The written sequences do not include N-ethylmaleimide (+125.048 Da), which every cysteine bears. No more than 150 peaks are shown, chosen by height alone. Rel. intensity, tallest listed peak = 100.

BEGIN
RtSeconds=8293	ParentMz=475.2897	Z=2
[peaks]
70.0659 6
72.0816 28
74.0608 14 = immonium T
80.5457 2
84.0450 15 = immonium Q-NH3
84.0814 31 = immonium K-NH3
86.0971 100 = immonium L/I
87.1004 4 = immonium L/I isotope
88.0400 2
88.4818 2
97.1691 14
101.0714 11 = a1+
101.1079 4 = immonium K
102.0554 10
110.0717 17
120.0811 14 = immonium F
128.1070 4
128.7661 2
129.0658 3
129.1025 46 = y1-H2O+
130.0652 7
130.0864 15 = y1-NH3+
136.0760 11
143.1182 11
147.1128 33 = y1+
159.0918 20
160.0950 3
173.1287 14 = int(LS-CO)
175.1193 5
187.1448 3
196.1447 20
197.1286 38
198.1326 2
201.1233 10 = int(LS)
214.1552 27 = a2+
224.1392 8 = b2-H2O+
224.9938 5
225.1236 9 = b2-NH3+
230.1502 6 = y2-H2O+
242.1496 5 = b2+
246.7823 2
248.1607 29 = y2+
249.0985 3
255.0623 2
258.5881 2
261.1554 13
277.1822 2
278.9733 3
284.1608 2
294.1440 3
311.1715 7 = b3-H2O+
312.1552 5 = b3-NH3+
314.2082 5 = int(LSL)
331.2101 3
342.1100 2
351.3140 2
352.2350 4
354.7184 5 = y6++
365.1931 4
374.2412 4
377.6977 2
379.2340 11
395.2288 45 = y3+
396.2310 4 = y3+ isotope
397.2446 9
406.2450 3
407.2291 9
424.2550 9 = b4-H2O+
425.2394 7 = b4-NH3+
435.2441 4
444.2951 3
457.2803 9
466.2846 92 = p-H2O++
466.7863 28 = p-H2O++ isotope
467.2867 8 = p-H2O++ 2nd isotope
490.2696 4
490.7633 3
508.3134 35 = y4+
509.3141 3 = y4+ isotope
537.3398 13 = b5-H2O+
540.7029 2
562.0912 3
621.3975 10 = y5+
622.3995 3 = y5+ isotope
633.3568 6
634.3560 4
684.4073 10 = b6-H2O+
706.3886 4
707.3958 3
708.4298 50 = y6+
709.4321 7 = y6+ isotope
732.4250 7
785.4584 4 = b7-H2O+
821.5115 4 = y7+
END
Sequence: QLSLIFTK (confidence 99%)
Modified residues: none; Formula: C45H76N10O12; Calculated mass: 948.5644 Da; Intensity explained: 68%; Bonds covered: 7 of 7; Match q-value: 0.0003; Observed mass: 948.565 Da; Stretches of unproven order: none
Looks chimeric with: GLKANEWVQHVSATLGGK (4+, m/z 474.51): 261.1554 -> y3+, 374.2412 -> y4+, 633.3568 -> y7+, 732.4250 -> y8+

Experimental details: The sample derives from Drosophila melanogaster. The sample: strain: S2R+; material: cells; genotype: control knockdown (lacZ dsRNA). Proteins were cut into peptides with trypsin. Instrument used: Q Exactive Plus. Fragmentation used: HCD.